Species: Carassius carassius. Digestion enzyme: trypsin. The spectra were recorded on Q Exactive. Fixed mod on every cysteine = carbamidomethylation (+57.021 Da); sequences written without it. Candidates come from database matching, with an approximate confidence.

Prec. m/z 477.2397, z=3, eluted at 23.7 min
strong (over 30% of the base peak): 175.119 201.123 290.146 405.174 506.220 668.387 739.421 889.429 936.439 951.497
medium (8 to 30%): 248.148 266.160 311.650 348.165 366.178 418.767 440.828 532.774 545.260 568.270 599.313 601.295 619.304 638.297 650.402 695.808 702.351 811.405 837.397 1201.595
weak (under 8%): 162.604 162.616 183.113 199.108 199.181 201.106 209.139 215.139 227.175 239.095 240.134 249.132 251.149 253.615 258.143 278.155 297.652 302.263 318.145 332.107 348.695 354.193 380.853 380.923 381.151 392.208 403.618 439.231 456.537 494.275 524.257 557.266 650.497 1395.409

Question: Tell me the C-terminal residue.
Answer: R, that is, arginine.

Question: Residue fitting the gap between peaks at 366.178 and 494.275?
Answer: It works out to 128.097, which fits lysine (K) (residue mass 128.095).

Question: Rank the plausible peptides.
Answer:
1. DIHKPGYLTN(deam)DR | 99%

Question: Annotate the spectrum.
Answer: {"y1": 175.119, "a2": 201.123, "LT internal": 215.139, "IH internal": 251.149, "y4++": 253.615, "HK internal": 266.160, "y2": 290.146, "PGY internal": 318.145, "TN(deam)D internal": 332.107, "b3-H2O": 348.165, "b3": 366.178, "y3": 405.174, "b4": 494.275, "y4": 506.220, "y9-NH3++": 524.257, "y9++": 532.774, "y10++": 601.295, "y5": 619.304, "b7": 811.405, "y8": 936.439, "y10": 1201.595}

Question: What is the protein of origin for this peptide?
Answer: Radixin (LOC113092077, A0A6P6NXI5, Carassius auratus), residues 129 to 140.

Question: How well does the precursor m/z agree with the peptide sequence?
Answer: The error is -1.7 ppm, given a calculated m/z of 477.2405.

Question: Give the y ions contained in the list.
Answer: y1, y2, y3, y4, y5, y8, y9 and y10.